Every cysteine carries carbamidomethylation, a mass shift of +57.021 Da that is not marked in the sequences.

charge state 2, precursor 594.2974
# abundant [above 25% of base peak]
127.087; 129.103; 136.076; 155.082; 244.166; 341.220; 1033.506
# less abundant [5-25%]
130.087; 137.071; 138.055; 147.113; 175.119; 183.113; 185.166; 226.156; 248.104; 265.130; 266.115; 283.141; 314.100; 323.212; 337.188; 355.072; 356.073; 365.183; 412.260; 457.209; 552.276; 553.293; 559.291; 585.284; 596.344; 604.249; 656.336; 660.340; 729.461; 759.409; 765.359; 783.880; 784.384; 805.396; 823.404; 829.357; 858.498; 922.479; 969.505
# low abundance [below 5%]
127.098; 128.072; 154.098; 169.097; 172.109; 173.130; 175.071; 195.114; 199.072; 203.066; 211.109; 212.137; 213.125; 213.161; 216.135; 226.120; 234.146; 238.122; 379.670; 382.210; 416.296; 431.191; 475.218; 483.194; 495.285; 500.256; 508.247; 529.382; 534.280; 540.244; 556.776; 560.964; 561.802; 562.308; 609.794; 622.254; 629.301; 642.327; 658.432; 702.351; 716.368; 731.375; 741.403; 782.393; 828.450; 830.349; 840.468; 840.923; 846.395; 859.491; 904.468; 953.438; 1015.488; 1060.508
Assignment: GPQ[Ammonia-loss]VYTM[Oxidation]APPK
Confidence: 0.40
Alternative assignments: other (0.60)
Observed mass: 1186.580 Da
Fragment ions: 127.09: a2, 129.10: y1-H2O, 130.09: y1-NH3, 136.08: imm Y, 137.07: b2-H2O, 147.11: y1, 155.08: b2, 169.10: int. AP, 183.11: int. Q[Ammonia-loss]V-CO, 195.11: int. PP, 211.11: int. Q[Ammonia-loss]V, 226.16: y2-H2O, 238.12: a3, 244.17: y2, 248.10: b3-H2O, 266.12: b3, 337.19: a4, 341.22: y3, 365.18: b4, 412.26: y4, 475.22: int. Q[Ammonia-loss]VYT, 483.19: int. YTM[Oxidation]A, 508.25: y9-H2O++, 556.78: y10-H2O++, 559.29: y5, 585.28: parent-H2O++, 596.34: y6-CH4SO, 629.30: b6, 642.33: y6-H2O, 660.34: y6, 759.41: y7-CH4SO, 805.40: y7-H2O, 823.40: y7, 829.36: b8-H2O, 830.35: b8-NH3, 904.47: y8-H2O, 922.48: y8, 969.51: y9-CH4SO, 1015.49: y9-H2O, 1033.51: y9

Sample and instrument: The material is from Homo sapiens. Cells lysed in NP40 buffer with protease/phosphatase inhibitors; 250 µg lysate incubated with anti-Flag magnetic beads, washed, bound proteins resolved by SDS-PAGE; LC-MS/MS on LTQ Orbitrap. The proteins underwent trypsin digestion. MS/MS on LTQ Orbitrap, fragmentation by HCD.